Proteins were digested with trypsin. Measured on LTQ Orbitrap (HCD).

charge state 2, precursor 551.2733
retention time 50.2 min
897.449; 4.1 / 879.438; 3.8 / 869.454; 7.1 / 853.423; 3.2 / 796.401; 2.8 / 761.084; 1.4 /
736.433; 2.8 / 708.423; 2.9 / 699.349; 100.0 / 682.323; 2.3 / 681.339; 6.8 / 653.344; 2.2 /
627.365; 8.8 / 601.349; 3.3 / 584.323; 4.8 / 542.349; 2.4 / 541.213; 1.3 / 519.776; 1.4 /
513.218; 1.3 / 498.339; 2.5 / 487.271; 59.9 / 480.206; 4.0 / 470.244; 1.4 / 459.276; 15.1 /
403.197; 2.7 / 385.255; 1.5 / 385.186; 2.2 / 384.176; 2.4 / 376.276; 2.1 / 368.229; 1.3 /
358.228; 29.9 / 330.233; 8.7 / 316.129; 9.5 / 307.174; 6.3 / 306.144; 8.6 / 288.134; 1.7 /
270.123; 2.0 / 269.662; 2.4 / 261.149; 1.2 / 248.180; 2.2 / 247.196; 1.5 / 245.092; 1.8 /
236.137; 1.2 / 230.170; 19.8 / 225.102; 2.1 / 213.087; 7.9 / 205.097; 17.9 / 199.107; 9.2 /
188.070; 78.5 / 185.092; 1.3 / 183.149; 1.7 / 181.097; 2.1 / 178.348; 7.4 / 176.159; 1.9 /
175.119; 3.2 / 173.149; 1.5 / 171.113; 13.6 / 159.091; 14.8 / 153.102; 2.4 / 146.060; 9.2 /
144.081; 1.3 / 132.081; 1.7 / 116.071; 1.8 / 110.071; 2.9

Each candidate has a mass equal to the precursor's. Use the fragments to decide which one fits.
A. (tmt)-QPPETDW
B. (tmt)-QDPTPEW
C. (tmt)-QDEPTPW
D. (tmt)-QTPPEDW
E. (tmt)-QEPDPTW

(tmt)-QEPDPTW, option E. Matched b and y fragment ions: 3 for A, 3 for B, 5 for C, 4 for D and 9 for E.

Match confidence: high, 99%
Explained peaks:
- 205.097: y1
- 306.144: y2
- 403.197: y3
- 358.228: b1
- 487.271: b2
- 584.323: b3
- 699.349: b4
- 796.401: b5
- 897.449: b6
- 288.134: y2-H2O
- 385.186: y3-H2O
- 470.244: b2-NH3
- 681.339: b4-H2O
- 682.323: b4-NH3
- 879.438: b6-H2O
- 330.233: a1
- 459.276: a2
- 869.454: a6
- 171.113: internal-PT-CO
- 181.097: internal-PT-H2O
- 185.092: internal-PD-CO
- 199.107: internal-PT
- 213.087: internal-PD
- 159.091: imm(W)
- 230.170: intact tag